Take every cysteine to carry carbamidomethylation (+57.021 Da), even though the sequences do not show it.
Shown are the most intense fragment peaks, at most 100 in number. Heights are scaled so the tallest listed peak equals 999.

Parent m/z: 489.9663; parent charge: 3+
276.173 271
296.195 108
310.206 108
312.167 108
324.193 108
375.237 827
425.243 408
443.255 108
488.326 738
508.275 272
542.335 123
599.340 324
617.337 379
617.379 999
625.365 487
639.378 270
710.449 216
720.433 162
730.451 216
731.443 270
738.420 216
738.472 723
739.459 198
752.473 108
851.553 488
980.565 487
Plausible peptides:
1. VPVLDTLIELVTR - highly likely
PTMs: none | Formula: C67H118N16O20 | Error: +4.2 ppm | Bonds covered: 6 of 12 | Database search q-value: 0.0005 | Protein: Lysine-specific demethylase 5B (KDM5B, Q9UGL1) | Position in protein: 1033-1045 | Organism: Homo sapiens | Neutral mass: 1466.877 Da
Fragment assignments:
276.173 → y2+
296.195 → b3+
375.237 → y3+
425.243 → internal PVLD
443.255 → internal LDTL
488.326 → y4+
599.340 → y5-H2O+
625.365 → b6+
639.378 → internal PVLDTL
720.433 → b7-H2O+
730.451 → y6+
980.565 → b9+

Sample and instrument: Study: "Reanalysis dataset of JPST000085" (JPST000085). Source species: Homo sapiens. Deep single-shot proteome profiling of a human induced pluripotent stem cell line using a two-meter monolithic silica C18 capillary column without prefractionation. There are no experimental groups; runs appear to be repeated analyses of three samples. Sample conditions: strain: 585A1 induced pluripotent stem cell line; material: cells. Digested with trypsin. Run on TripleTOF 5600.